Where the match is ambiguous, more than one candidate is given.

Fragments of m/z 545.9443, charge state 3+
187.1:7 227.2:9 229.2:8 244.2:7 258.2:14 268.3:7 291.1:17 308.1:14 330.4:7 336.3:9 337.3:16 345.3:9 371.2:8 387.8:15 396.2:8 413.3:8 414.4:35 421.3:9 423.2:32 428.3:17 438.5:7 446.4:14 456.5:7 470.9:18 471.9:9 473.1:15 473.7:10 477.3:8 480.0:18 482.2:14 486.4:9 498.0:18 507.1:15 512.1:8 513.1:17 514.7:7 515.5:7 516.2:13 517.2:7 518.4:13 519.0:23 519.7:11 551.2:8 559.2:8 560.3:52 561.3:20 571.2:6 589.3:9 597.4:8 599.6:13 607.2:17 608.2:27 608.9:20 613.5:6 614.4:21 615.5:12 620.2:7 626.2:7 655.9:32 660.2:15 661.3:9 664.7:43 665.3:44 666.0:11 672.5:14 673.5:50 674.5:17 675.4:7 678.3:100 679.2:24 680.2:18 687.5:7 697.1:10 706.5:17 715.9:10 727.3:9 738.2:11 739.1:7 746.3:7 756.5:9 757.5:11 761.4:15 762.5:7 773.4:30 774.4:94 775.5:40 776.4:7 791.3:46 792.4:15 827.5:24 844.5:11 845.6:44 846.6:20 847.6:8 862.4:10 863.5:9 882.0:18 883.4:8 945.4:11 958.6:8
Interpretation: C[Carbamidomethyl]M[Oxidation]LDAALATLNTHGK[Label:2H(4)] (confidence 99%)
Formula: C67H110[2H]4N20O23S2 | Monoisotopic mass: 1634.8058 Da | Intensity explained: 47% | Bonds covered: 9 of 14 | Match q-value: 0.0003 | Organism: Homo sapiens | Measured neutral mass: 1634.811 Da
Fragment matches: [(308.1, "b2"), (345.3, "y3"), (396.2, "b7²⁺"), (414.4, "y8-H2O²⁺"), (423.2, "y8²⁺"), (446.4, "y4"), (480.0, "y9²⁺"), (482.2, "b9²⁺"), (515.5, "y10²⁺"), (560.3, "y5"), (561.3, "y5 13C"), (589.3, "b5-H2O"), (607.2, "b5"), (660.2, "b6-H2O"), (665.3, "y13²⁺"), (673.5, "y6"), (674.5, "y6 13C"), (678.3, "b6"), (679.2, "b6 13C"), (774.4, "y7"), (775.5, "y7 13C"), (791.3, "b7"), (792.4, "b7 13C"), (845.6, "y8"), (846.6, "y8 13C"), (862.4, "b8"), (945.4, "b9-H2O"), (958.6, "y9")]

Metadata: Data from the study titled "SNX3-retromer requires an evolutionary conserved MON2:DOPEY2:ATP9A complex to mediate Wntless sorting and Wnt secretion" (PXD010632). Organism: Homo sapiens. Recorded for this sample: strain: RPE-1; material: cell lysate; extract: GFP nanotrap immunoprecipitation; silac channels: GFP (light), GFP-SNX3 (medium), GFP-SNX12 (heavy). The digesting enzyme was trypsin. Recorded with CID fragmentation (instrument: LTQ Orbitrap Velos). MS2 resolution: low (0.5 m/z tolerance).